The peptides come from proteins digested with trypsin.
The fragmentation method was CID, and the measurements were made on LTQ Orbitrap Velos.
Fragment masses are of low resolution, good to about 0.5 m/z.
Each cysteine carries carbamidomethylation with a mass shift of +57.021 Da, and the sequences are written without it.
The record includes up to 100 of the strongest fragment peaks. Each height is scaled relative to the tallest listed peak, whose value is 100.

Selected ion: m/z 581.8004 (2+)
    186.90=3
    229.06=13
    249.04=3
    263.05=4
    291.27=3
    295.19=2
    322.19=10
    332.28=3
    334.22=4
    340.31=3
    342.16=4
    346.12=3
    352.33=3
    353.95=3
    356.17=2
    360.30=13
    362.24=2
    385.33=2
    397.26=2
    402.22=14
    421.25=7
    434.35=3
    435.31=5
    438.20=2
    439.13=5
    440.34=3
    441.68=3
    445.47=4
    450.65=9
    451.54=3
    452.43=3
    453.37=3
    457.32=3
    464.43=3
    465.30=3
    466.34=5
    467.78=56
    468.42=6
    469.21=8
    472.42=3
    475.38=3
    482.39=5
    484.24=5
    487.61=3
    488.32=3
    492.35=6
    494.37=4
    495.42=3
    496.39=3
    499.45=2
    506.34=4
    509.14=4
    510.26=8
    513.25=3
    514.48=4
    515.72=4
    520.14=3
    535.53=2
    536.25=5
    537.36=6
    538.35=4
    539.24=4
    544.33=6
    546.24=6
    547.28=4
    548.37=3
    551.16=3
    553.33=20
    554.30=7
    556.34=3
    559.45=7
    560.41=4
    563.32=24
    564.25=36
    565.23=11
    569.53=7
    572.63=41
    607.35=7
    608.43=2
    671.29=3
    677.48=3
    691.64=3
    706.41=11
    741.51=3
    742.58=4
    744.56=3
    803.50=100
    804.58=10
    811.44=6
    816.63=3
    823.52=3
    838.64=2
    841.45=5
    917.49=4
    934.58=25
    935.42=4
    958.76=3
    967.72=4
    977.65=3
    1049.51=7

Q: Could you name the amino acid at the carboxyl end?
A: Residue: arginine (R).

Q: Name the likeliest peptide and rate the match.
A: IDMPVDAVFR [very high]

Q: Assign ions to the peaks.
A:
322.19 y2
421.25 y3
492.35 y4
607.35 y5
706.41 y6
803.50 y7
402.22 y7++
934.58 y8
467.78 y8++
1049.51 y9
229.06 b2
360.30 b3
457.32 b4
556.34 b5
671.29 b6
841.45 b8
917.49 y8-NH3
342.16 b3-H2O
439.13 b4-H2O
823.52 b8-H2O
332.28 a3
572.63 precursor-H2O++
608.43 y5 isotope
804.58 y7 isotope
935.42 y8 isotope

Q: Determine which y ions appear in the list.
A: y2, y3, y4, y5, y6, y7, y8 and y9.

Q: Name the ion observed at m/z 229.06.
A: Assignment for m/z 229.06: b2, i.e. the first 2 residues (ID), charge 1+.